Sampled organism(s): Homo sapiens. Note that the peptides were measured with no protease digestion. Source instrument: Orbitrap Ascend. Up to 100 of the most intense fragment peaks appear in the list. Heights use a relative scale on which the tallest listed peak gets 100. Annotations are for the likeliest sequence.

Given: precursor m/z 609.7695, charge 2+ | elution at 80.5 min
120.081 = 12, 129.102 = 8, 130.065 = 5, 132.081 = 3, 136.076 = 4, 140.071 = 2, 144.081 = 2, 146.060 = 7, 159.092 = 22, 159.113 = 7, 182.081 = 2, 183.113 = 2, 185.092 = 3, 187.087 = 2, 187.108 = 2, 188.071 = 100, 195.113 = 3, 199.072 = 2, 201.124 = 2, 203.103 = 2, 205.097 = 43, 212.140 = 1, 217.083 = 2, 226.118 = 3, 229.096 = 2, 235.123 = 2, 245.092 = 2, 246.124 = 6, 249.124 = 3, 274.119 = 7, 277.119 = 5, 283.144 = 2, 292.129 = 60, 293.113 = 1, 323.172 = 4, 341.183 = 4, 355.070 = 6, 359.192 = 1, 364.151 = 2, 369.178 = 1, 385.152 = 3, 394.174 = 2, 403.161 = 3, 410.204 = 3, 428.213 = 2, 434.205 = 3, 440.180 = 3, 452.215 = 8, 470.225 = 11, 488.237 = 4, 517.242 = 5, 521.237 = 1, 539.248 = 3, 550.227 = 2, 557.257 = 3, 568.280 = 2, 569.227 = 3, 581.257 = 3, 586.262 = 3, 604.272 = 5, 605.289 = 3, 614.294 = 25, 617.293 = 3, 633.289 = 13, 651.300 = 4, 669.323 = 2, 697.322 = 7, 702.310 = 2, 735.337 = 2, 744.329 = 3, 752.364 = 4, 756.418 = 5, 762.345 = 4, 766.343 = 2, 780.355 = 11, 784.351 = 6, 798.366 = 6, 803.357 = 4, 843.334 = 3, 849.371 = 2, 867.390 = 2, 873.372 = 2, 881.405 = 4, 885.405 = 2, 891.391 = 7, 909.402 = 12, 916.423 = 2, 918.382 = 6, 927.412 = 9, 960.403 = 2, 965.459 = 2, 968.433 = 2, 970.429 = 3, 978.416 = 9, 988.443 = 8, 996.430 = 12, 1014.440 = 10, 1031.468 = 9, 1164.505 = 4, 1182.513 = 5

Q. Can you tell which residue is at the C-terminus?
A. Tryptophan (W)

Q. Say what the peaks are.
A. 205.097 [y1 +W]; 292.129 [y2 +S]; 988.443 [y7]; 359.192 [b3 +ETK]; 488.237 [b4 +E]; 651.300 [b5 +Y]; 798.366 [b6 +F]; 927.412 [b7 +E]; 1014.440 [b8 +S]; 187.087 [y1-H2O]; 274.119 [y2-H2O]; 403.161 [y3-H2O]; 550.227 [y4-H2O]; 970.429 [y7-H2O]; 341.183 [b3-H2O]; 470.225 [b4-H2O]; 633.289 [b5-H2O]; 780.355 [b6-H2O]; 909.402 [b7-H2O]; 996.430 [b8-H2O]; 203.103 [a2]; 199.072 [internal-ES-H2O]; 217.083 [internal-ES]; 249.124 [internal-FE-CO]; 277.119 [internal-FE]; 293.113 [internal-EY]; 364.151 [internal-FES]; 440.180 [internal-EYF]; 568.280 [internal-KEYF]; 569.227 [internal-EYFE]; 120.081 [imm. F]; 136.076 [imm. Y]; 159.092 [imm. W]

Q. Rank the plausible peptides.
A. ETKEYFESW [firm, 99%]

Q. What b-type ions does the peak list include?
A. b3, b4, b5, b6, b7 and b8.

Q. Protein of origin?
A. Lanosterol 14-alpha demethylase (CYP51A1, Q16850), residues 184 to 192.

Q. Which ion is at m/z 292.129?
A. m/z 292.129 corresponds to y2, i.e. the last 2 residues (SW), charge 1+.

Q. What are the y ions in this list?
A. y1, y2 and y7.